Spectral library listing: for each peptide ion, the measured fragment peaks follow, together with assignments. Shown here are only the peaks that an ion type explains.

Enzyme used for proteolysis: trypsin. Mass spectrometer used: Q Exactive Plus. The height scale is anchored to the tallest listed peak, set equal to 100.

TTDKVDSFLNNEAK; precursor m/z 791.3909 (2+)
120.080=6 immonium F / 129.102=71 y1-H2O / 130.086=25 y1-NH3 / 147.112=21 y1 / 175.107=11 a2 / 203.102=18 b2 / 218.150=37 y2 / 244.091=8 internal-NE / 244.128=53 internal-DK / 300.118=7 b3-H2O
318.129=8 b3 / 329.181=6 y3-H2O / 343.198=6 internal-DKV / 428.210=6 b4-H2O / 446.224=21 b4 / 461.237=10 y4 / 527.282=18 b5-H2O / 545.295=47 b5 / 575.275=33 y5 / 632.829=25 y11^2
660.317=27 b6 / 688.363=22 y6 / 690.341=25 y12^2 / 740.872=6 y13^2 / 782.375=22 parent-H2O^2 / 782.883=23 parent-NH3^2 / 835.434=18 y7 / 922.463=39 y8 / 1020.470=9 y9-NH3 / 1037.484=100 y9
1136.558=66 y10 / 1264.637=7 y11
Match confidence: firm, 99%

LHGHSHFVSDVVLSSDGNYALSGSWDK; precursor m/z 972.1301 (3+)
251.150=11 b2 / 262.141=3 y2 / 302.134=3 internal-VSD / 408.697=5 b7^2 / 448.216=4 y3 / 458.233=3 b8^2 / 501.748=3 b9^2 / 535.253=4 y4 / 550.254=3 b10-H2O^2 / 550.757=4 b10-H2O^2 13C
559.262=100 b10^2 / 592.273=16 y5 / 599.796=4 b11-H2O^2 / 608.796=92 b11^2 / 658.329=57 b12^2 / 679.303=34 y6 / 714.872=23 b13^2 / 749.380=10 b14-H2O^2 / 758.386=4 b14^2 / 792.385=25 y7
816.386=4 b7 / 859.417=4 b16^2 / 863.425=27 y8 / 915.456=10 b8 / 944.948=10 b18^2 / 966.443=3 parent-NH3^3 / 1026.481=20 y9 / 1117.511=13 b10 / 1118.529=4 b21^2 / 1140.527=9 y10
1197.541=24 y11 / 1216.581=15 b11 / 1312.573=19 y12 / 1315.650=25 b12 / 1399.600=30 y13 / 1428.745=9 b13 / 1468.628=4 y14-H2O / 1469.635=5 y14-H2O 13C / 1486.640=51 y14 / 1599.714=26 y15
1698.797=4 y16
Match confidence: firm, 99%

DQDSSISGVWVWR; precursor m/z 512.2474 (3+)
129.102=20 internal-GV-CO / 145.061=2 internal-SG / 157.097=2 internal-GV / 159.091=45 immonium W / 173.128=3 internal-SI-CO / 175.071=3 internal-SS / 175.119=22 y1 / 183.114=2 internal-SI-H2O / 201.123=3 internal-SI / 203.066=2 internal-DS
226.081=2 b2-H2O / 227.066=8 b2-NH3 / 244.092=24 b2 / 244.129=2 internal-SGV / 258.160=7 internal-VW-CO / 286.155=3 internal-VW / 315.164=8 y4-NH3^2 / 323.676=6 y4^2 / 342.094=3 b3-NH3 / 344.172=11 y2-NH3
359.118=15 b3 / 361.198=32 y2 / 428.140=2 b4-H2O / 460.267=44 y3 / 515.175=9 b5-H2O / 533.185=6 b5 / 628.257=2 b6-H2O / 646.345=100 y4 / 745.408=6 y5 / 772.312=3 b8-H2O
802.434=19 y6 / 889.469=24 y7
Match confidence: firm, 99%

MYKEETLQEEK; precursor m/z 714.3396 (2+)
104.053=6 immonium M / 129.102=100 y1-H2O / 130.086=5 y1-NH3 / 136.076=5 immonium Y / 147.113=22 y1 / 258.145=9 y2-H2O / 267.116=65 a2 / 276.156=10 y2 / 292.165=15 internal-YK / 295.110=9 b2
405.198=7 y3 / 533.255=6 y4 / 552.249=24 b4 / 567.288=75 y9^2 / 648.813=30 y10^2 / 705.331=9 parent-H2O^2 / 747.385=19 y6 / 876.428=42 y7 / 1005.470=87 y8 / 1023.472=6 b8
1133.561=53 y9 / 1296.628=8 y10
Match confidence: firm, 99%